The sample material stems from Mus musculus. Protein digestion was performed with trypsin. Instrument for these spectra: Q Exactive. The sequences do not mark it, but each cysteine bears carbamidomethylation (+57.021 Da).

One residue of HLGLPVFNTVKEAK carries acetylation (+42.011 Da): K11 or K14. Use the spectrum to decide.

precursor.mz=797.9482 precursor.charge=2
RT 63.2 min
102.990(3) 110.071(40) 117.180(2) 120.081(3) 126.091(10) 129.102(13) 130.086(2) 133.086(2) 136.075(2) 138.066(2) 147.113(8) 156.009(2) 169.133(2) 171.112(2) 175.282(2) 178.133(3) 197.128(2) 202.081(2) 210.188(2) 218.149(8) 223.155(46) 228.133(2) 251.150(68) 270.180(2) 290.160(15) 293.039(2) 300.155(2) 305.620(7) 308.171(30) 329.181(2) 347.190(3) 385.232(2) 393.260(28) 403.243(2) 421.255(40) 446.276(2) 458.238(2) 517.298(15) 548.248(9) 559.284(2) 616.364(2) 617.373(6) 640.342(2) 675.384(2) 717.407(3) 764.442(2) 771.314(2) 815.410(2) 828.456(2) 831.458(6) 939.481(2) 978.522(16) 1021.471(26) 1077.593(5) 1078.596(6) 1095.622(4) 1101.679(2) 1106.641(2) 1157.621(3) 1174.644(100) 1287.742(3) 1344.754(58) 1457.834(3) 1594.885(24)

The location is K11: HLGLPVFNTVK[Acetyl]EAK. y1 at 147.113, y2 at 218.149 and y3 at 347.190 can be explained by K11 but not by K14.

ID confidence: 0.99
Marked peaks: 147.11 = y1 | 218.15 = y2 | 347.19 = y3 | 517.30 = y4 | 616.36 = y5 | 717.41 = y6 | 831.46 = y7 | 978.52 = y8 | 1077.59 = y9 | 1174.64 = y10 | 1287.74 = y11 | 1344.75 = y12 | 1457.83 = y13 | 251.15 = b2 | 308.17 = b3 | 421.26 = b4 | 617.37 = b6 | 764.44 = b7 | 1078.60 = b10 | 129.10 = y1-H2O | 130.09 = y1-NH3 | 329.18 = y3-H2O | 1157.62 = y10-NH3 | 290.16 = b3-H2O | 403.24 = b4-H2O | 223.16 = a2 | 393.26 = a4 | 1594.89 = parent | 169.13 = PV-CO internal | 171.11 = LG internal | 197.13 = PV internal | 270.18 = VK[Acetyl] internal | 300.16 = K[Acetyl]E internal | 458.24 = PVFN internal | 559.28 = PVFNT internal | 110.07 = Imm-H | 120.08 = Imm-F | 126.09 = Imm-K(ac)-NH3